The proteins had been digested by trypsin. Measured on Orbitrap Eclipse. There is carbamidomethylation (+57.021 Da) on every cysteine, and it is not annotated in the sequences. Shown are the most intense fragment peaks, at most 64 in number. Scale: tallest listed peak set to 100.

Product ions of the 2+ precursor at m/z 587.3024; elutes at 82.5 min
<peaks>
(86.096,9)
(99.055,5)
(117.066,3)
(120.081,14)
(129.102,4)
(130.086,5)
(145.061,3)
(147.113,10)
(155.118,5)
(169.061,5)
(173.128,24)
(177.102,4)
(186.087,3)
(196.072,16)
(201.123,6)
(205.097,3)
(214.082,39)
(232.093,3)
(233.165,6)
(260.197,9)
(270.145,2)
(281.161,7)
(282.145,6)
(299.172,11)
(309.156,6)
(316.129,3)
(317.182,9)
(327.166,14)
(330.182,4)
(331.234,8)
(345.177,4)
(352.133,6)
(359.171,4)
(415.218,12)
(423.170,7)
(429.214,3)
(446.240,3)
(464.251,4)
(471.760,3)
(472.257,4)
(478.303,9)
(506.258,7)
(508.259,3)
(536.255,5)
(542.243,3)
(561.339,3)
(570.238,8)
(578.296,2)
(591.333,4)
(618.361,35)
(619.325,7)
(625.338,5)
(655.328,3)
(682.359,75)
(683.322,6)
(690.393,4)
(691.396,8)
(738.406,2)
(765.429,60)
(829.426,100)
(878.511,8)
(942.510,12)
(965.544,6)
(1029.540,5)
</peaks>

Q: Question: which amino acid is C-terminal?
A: Lysine (K)

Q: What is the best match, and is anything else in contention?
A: GSSLFGM[Oxidation]FALK (prob. 99%)

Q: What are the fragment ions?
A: 829.43 (y7+) | 682.36 (y6+) | 765.43 (y7-CH4SO+) | 214.08 (b3-H2O+) | 618.36 (y6-CH4SO+) | 173.13 (int. SL-CO) | 120.08 (Imm-F) | 327.17 (b4-H2O+) | 415.22 (y7++) | 942.51 (y8+) | 147.11 (y1+) | 317.18 (a4+) | 478.30 (y4+) | 260.20 (y2+) | 86.10 (Imm-L/I) | 331.23 (y3+) | 878.51 (y8-CH4SO+) | 423.17 (int. GM[Oxidation]FA) | 352.13 (int. FGM[Oxidation]) | 201.12 (int. SL) | 965.54 (y9-CH4SO+) | 1029.54 (y9+) | 130.09 (y1-NH3+) | 625.34 (y5+) | 345.18 (b4+) | 177.10 (int. FG-CO) | 129.10 (y1-H2O+) | 145.06 (b2+) | 117.07 (a2+) | 205.10 (int. FG) | 232.09 (b3+) | 471.76 (y8++) | 561.34 (y5-CH4SO+) | 578.30 (prec-H2O++)

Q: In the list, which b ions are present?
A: b2, b3 and b4.